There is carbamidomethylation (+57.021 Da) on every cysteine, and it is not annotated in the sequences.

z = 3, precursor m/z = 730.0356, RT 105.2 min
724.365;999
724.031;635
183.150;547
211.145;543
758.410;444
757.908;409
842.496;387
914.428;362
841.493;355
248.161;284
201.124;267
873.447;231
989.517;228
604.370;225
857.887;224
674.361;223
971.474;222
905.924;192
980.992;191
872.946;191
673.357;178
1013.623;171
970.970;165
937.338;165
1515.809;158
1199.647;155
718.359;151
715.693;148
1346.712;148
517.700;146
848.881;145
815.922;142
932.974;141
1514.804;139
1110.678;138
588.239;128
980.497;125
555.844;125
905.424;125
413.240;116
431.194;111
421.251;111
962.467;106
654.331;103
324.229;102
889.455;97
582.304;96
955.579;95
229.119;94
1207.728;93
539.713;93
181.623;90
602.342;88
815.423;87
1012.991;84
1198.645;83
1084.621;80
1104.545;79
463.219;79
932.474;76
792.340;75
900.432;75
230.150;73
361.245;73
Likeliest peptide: EVSQPDWTPPPEVTLLLTK, carrying a calcium ion in place of two protons (+37.947 Da) at an undetermined site
Conf.: low
Neutral mass: 2187.085 Da
Annotation: 201.12 = a2+, 229.12 = b2+, 230.15 = y2-H2O+, 248.16 = y2+, 361.25 = y3+, 555.84 = y10++, 604.37 = y11++, 724.03 = precursor-H2O+++, 724.37 = precursor-NH3+++, 815.42 = y14-H2O++, 815.92 = y14-H2O++ iso1, 872.95 = y15++, 873.45 = y15++ iso1, 980.50 = y17++, 980.99 = y17++ iso1, 1013.62 = y9+, 1110.68 = y10+, 1207.73 = y11+

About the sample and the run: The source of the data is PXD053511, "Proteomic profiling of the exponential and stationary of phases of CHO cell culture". The origin of the sample is Cricetulus griseus. Sample conditions: strain: CHO-K1GS (non-antibody producing); material: cell pellet; medium: CD FortiCHO with 4 mM L-glutamine; treatment: cycloheximide before harvest; dose: 100 µg/ml for 5 min; time: 96 h (exponential phase). Enzyme used for proteolysis: trypsin. Mass spectrometer: Orbitrap Eclipse. Fragmentation method: HCD.